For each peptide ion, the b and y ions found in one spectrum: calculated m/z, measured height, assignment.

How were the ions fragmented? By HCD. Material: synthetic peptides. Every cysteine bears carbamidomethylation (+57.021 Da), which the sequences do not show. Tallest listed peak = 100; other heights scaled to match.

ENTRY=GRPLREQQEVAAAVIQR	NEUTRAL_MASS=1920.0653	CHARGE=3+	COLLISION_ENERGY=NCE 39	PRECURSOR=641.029
m/z (Th)                relative abundance (%)  Ion
175.119                 76                      y1
214.130                 46                      b2
290.688                 10                      b5^2
303.178                 12                      y2
355.209                 8                       b6^2
416.262                 18                      y3
419.238                 8                       b7^2
424.267                 8                       b4
483.267                 6                       b8^2
515.330                 22                      y4
547.789                 38                      b9^2
586.367                 36                      y5
597.323                 18                      b10^2
632.841                 34                      b11^2
657.404                 52                      y6
668.360                 66                      b12^2
703.879                 100                     b13^2
709.410                 8                       b6
728.441                 88                      y7
749.410                 4                       y13^2
753.413                 44                      b14^2
805.952                 4                       y14^2
809.955                 8                       b15^2
827.510                 38                      y8
837.469                 6                       b7
854.479                 100                     y15^2
873.984                 4                       b16^2
956.552                 18                      y9
1084.611                8                       y10
1094.570                2                       b9
1193.639                4                       b10
1212.670                6                       y11
1341.712                6                       y12
END

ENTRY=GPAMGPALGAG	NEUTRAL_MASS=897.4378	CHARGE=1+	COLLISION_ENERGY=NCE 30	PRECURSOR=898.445
m/z (Th)                relative abundance (%)  Ion
155.081                 11                      b2
226.119                 64                      b3
317.182                 27                      y4
357.159                 40                      b4
414.181                 23                      b5
485.272                 100                     y6
511.233                 8                       b6
542.293                 67                      y7
582.270                 50                      b7
673.334                 15                      y8
695.354                 70                      b8
752.376                 14                      b9
823.413                 18                      b10
841.424                 7                       y10
END

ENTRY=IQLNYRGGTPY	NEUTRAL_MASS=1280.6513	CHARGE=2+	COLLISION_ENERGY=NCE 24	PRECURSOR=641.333
m/z (Th)                relative abundance (%)  Ion
242.150                 69                      b2
279.134                 100                     y2
355.234                 10                      b3
380.182                 3                       y3
469.277                 2                       b4
502.270                 3                       b9^2
520.762                 2                       y9^2
550.796                 2                       b10^2
584.791                 8                       y10^2
632.340                 11                      b5
650.326                 4                       y6
788.441                 2                       b6
813.389                 5                       y7
902.484                 2                       b8
927.432                 15                      y8
1003.532                33                      b9
1040.516                46                      y9
1168.575                2                       y10
END

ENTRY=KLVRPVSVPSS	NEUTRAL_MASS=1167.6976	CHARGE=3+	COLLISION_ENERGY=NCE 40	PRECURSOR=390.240
m/z (Th)                relative abundance (%)  Ion
106.050                 100                     y1
193.082                 13                      y2
242.186                 4                       b2
249.182                 4                       b4^2
290.135                 7                       y3
297.708                 5                       b5^2
347.242                 11                      b6^2
390.758                 32                      b7^2
440.292                 7                       b8^2
497.356                 20                      b4
594.409                 4                       b5
693.477                 9                       b6
780.509                 47                      b7
879.577                 13                      b8
END

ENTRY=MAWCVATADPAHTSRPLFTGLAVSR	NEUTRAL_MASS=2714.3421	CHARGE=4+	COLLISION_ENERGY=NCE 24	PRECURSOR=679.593
m/z (Th)                relative abundance (%)  Ion
203.085                 18                      b2
389.164                 18                      b3
549.195                 9                       b4
570.653                 36                      y16^3
608.995                 9                       y17^3
632.674                 9                       y18^3
648.263                 9                       b5
666.357                 36                      y19^3
690.036                 100                     y20^3
702.902                 9                       y13^2
703.410                 9                       y7
723.059                 68                      y21^3
776.402                 82                      y22^3
838.429                 41                      y23^3
855.476                 23                      y16^2
862.108                 18                      y24^3
912.989                 5                       y17^2
948.508                 5                       y18^2
999.032                 9                       y19^2
1034.550                14                      y20^2
1084.085                5                       y21^2
END

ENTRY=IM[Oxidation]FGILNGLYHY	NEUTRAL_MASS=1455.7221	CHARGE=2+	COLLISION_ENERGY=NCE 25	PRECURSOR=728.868
m/z (Th)                relative abundance (%)  Ion
182.081                 14                      y1
261.127                 61                      b2
319.140                 12                      y2
408.195                 12                      b3
465.217                 16                      b4
482.203                 9                       y3
578.301                 18                      b5
598.809                 5                       y10^2
638.331                 6                       b11^2
652.309                 14                      y5
672.326                 18                      y11^2
691.385                 5                       b6
766.352                 25                      y6
805.428                 3                       b7
879.436                 48                      y7
975.533                 3                       b9
992.520                 12                      y8
1049.542                40                      y9
1196.610                100                     y10
1343.645                3                       y11
END

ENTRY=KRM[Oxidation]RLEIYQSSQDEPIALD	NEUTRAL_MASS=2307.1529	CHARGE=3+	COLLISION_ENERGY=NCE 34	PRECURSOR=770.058
m/z (Th)                relative abundance (%)  Ion
134.045                 3                       y1
247.129                 29                      y2
318.166                 6                       y3
472.279                 3                       b7^2
528.303                 6                       y5
553.811                 6                       b8^2
617.840                 13                      b9^2
661.356                 10                      b10^2
704.872                 12                      b11^2
768.901                 25                      b12^2
826.415                 66                      b13^2
890.936                 100                     b14^2
939.462                 4                       b15^2
996.004                 10                      b16^2
1031.523                14                      b17^2
END

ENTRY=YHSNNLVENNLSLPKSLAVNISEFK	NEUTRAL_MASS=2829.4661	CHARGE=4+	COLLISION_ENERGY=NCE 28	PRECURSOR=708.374
m/z (Th)                relative abundance (%)  Ion
147.113                 27                      y1
294.181                 35                      y2
301.130                 27                      b2
308.627                 15                      b5^2
365.169                 27                      b6^2
510.256                 38                      y4
536.246                 8                       b9^2
593.268                 15                      b10^2
616.247                 81                      b5
623.340                 23                      y5
649.810                 23                      b11^2
666.880                 81                      y12^2
729.331                 100                     b6
737.383                 46                      y6
766.938                 100                     y14^2
774.413                 12                      b21^3
823.480                 38                      y15^2
828.400                 35                      b7
836.451                 23                      y7
907.488                 27                      y8
937.523                 46                      y17^2
962.500                 15                      b17^2
998.018                 12                      b18^2
1002.044                77                      y18^2
1020.572                12                      y9
1051.578                31                      y19^2
1107.604                23                      y10
1185.528                12                      b10
1235.699                12                      y11
1332.752                31                      y12
END

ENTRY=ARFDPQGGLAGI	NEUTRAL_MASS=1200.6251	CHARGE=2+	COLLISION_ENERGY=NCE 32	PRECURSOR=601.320
m/z (Th)                relative abundance (%)  Ion
132.102                 24                      y1
189.123                 41                      y2
260.160                 13                      y3
358.180                 4                       b6^2
373.245                 2                       y4
375.214                 1                       b3
386.690                 8                       b7^2
415.201                 31                      b8^2
471.743                 13                      b9^2
487.287                 1                       y6
490.241                 57                      b4
507.262                 5                       b10^2
535.773                 4                       b11^2
587.294                 2                       b5
712.399                 4                       y8
715.352                 19                      b6
772.374                 10                      b7
829.395                 100                     b8
942.479                 49                      b9
1013.516                33                      b10
1070.538                21                      b11
END

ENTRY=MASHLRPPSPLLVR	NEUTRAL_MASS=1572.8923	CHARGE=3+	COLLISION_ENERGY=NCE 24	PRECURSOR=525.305
m/z (Th)                relative abundance (%)  Ion
517.827                 50                      y9^2
574.369                 75                      y10^2
642.899                 50                      y11^2
686.415                 100                     y12^2
721.933                 50                      y13^2
END